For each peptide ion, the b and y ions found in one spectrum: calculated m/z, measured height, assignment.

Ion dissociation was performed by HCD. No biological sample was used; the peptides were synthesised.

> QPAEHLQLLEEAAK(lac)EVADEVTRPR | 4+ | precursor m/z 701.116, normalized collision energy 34
[175.12,667] [y1+]
[177.11,96] [y4+++]
[226.12,41] [b2+]
[272.17,185] [y2+]
[379.22,131] [y6++]
[436.73,88] [y7++]
[457.91,71] [y11+++]
[472.25,124] [y8++]
[521.79,317] [y9++]
[586.31,426] [y10++]
[587.30,130] [b15+++]
[628.39,71] [y5+]
[676.34,79] [b6+]
[686.36,581] [y11++]
[721.88,833] [y12++]
[757.40,976] [y13++]
[821.92,671] [y14++]
[872.46,123] [y7+]
[886.44,999] [y15++]
[929.98,60] [b16++]
[942.99,459] [y16++]
[943.50,637] [y8+]
[999.53,211] [y17++]
[1042.56,63] [y9+]

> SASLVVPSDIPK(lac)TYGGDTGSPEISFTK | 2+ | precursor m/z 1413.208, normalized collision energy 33
[359.19,764] [b4+]
[458.26,999] [b5+]
[821.44,655] [y7+]
[928.95,503] [y17++]
[965.49,423] [y9+]
[1856.89,463] [y17+]

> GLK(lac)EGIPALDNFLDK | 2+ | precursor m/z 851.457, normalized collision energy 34
[147.11,29] [y1+]
[171.11,43] [b2+]
[262.14,49] [y2+]
[371.23,255] [b3+]
[375.22,30] [y3+]
[500.27,62] [b4+]
[516.77,15] [y9++]
[522.29,56] [y4+]
[557.29,73] [b5+]
[636.34,133] [y5+]
[670.38,44] [b6+]
[751.36,69] [y6+]
[864.45,60] [y7+]
[935.48,41] [y8+]
[1032.54,999] [y9+]
[1145.62,39] [y10+]
[1202.64,137] [y11+]
[1331.68,75] [y12+]

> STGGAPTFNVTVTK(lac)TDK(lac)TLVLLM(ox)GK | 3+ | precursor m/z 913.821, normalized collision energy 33
[147.11,619] [y1+]
[189.09,272] [b2+]
[204.13,403] [y2+]
[351.17,856] [y3+]
[374.17,333] [b5+]
[464.25,721] [y4+]
[577.34,999] [y5+]
[676.41,670] [y6+]
[789.49,431] [y7+]
[890.54,457] [y8+]
[932.45,443] [b10+]
[1132.56,214] [b12+]
[1205.68,171] [y10+]
[1306.73,396] [y11+]

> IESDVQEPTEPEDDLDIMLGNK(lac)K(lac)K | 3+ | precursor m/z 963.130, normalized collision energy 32
[147.11,156] [y1+]
[243.13,165] [b2+]
[330.17,38] [b3+]
[347.23,187] [y2+]
[416.25,126] [y6++]
[445.19,123] [b4+]
[544.26,149] [b5+]
[547.34,148] [y3+]
[661.39,167] [y4+]
[672.32,128] [b6+]
[718.41,562] [y5+]
[767.40,4] [y12++]
[801.36,252] [b7+]
[831.49,295] [y6+]
[880.44,90] [y14++]
[898.42,4] [b8+]
[962.53,999] [y7+]
[999.46,33] [b9+]
[1044.01,55] [y17++]
[1075.62,73] [y8+]
[1128.51,102] [b10+]
[1190.64,136] [y9+]
[1225.56,11] [b11+]
[1303.73,9] [y10+]
[1354.60,10] [b12+]
[1418.76,15] [y11+]
[1759.88,10] [y14+]

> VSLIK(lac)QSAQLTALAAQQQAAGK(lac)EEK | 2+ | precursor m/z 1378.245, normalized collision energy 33
[147.11,105] [y1+]
[276.16,117] [y2+]
[300.19,440] [b3+]
[405.20,122] [y3+]
[413.28,291] [b4+]
[605.31,170] [y4+]
[613.39,202] [b5+]
[662.34,999] [y5+]
[733.37,572] [y6+]
[741.45,150] [b6+]
[804.41,757] [y7+]
[828.48,168] [b7+]
[932.47,269] [y8+]
[1027.58,145] [b9+]
[1060.53,203] [y9+]
[1188.59,348] [y10+]
[1259.62,638] [y11+]
[1330.66,667] [y12+]
[1443.74,359] [y13+]
[1514.78,259] [y14+]
[1615.83,231] [y15+]

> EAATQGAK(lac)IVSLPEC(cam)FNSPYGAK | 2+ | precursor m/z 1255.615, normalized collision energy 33
[147.11,127] [y1+]
[201.09,98] [b2+]
[218.15,65] [y2+]
[272.12,80] [b3+]
[275.17,197] [y3+]
[373.17,77] [b4+]
[438.23,73] [y4+]
[501.23,157] [b5+]
[535.29,999] [y5+]
[622.32,524] [y6+]
[629.29,136] [b7+]
[736.36,311] [y7+]
[829.41,249] [b8+]
[883.43,231] [y8+]
[942.49,180] [b9+]
[1041.56,71] [b10+]
[1627.80,73] [b15+]

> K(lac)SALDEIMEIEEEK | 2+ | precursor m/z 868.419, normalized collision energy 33
[147.11,743] [y1+]
[276.16,199] [y2+]
[288.16,492] [b2+]
[359.19,999] [b3+]
[534.24,392] [y4+]
[647.32,372] [y5+]
[776.37,300] [y6+]
[907.41,435] [y7+]
[1020.49,410] [y8+]
[1149.53,431] [y9+]
[1264.56,598] [y10+]
[1377.65,273] [y11+]
[1448.68,459] [y12+]

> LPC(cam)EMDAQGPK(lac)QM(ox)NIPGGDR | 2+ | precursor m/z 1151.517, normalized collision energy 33
[175.12,120] [y1+]
[211.14,38] [b2+]
[404.19,57] [y4+]
[501.24,999] [y5+]
[614.33,72] [y6+]
[728.37,95] [y7+]
[875.40,33] [y8+]
[1002.40,43] [b9+]
[1300.63,69] [y11+]
[1357.65,155] [y12+]
[1556.75,40] [y14+]
[1671.78,29] [y15+]

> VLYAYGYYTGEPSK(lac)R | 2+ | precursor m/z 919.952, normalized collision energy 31
[175.12,516] [y1+]
[213.16,736] [b2+]
[375.24,88] [y2+]
[376.22,999] [b3+]
[447.26,196] [b4+]
[462.27,52] [y3+]
[559.32,822] [y4+]
[610.32,182] [b5+]
[667.34,110] [b6+]
[688.36,112] [y5+]
[745.38,414] [y6+]
[830.41,69] [b7+]
[846.43,438] [y7+]
[870.42,11] [y14++]
[993.47,8] [b8+]
[1009.49,725] [y8+]
[1094.52,12] [b9+]
[1172.56,317] [y9+]
[1229.58,948] [y10+]
[1280.58,6] [b11+]
[1392.64,464] [y11+]
[1463.68,254] [y12+]
[1464.67,101] [b13+]
[1626.74,26] [y13+]

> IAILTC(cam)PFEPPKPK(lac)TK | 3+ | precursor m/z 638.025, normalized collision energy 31
[147.11,189] [y1+]
[185.13,935] [b2+]
[248.16,57] [y2+]
[298.21,388] [b3+]
[337.22,4] [y5++]
[411.30,27] [b4+]
[434.27,197] [y7++]
[448.28,27] [y3+]
[498.79,18] [y8++]
[545.33,313] [y4+]
[572.32,41] [y9++]
[620.85,510] [y10++]
[673.42,12] [y5+]
[684.37,5] [b12++]
[769.43,12] [b7+]
[770.48,147] [y6+]
[867.53,999] [y7+]
[996.57,80] [y8+]
[1143.64,47] [y9+]
[1240.69,365] [y10+]

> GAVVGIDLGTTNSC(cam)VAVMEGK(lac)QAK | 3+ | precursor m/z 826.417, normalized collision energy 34
[129.07,36] [b2+]
[147.11,137] [y1+]
[218.15,135] [y2+]
[228.13,738] [b3+]
[327.20,191] [b4+]
[346.21,225] [y3+]
[384.22,193] [b5+]
[497.31,206] [b6+]
[546.32,113] [y4+]
[603.35,635] [y5+]
[612.34,94] [b7+]
[725.42,80] [b8+]
[732.39,574] [y6+]
[782.44,27] [b9+]
[863.43,999] [y7+]
[962.50,570] [y8+]
[1033.53,679] [y9+]
[1132.60,180] [y10+]

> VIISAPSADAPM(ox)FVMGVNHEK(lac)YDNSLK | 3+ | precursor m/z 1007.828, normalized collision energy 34
[147.11,102] [y1+]
[213.16,999] [b2+]
[260.20,48] [y2+]
[326.24,178] [b3+]
[347.23,103] [y3+]
[413.28,87] [b4+]
[461.27,292] [y4+]
[484.31,43] [b5+]
[576.30,132] [y5+]
[603.29,19] [y9++]
[738.36,38] [y12++]
[739.36,141] [y6+]
[853.41,25] [y14++]
[926.95,30] [y15++]
[939.48,136] [y7+]
[1000.47,57] [y16++]
[1048.99,349] [y17++]
[1068.52,129] [y8+]
[1084.51,130] [y18++]
[1142.02,54] [y19++]
[1177.54,37] [y20++]
[1205.58,143] [y9+]
[1221.06,57] [y21++]
[1269.59,210] [y22++]
[1319.62,224] [y10+]
[1348.62,20] [y24++]
[1418.69,57] [y11+]
[1475.71,276] [y12+]
[1606.75,179] [y13+]
[1705.82,42] [y14+]
[1852.89,28] [y15+]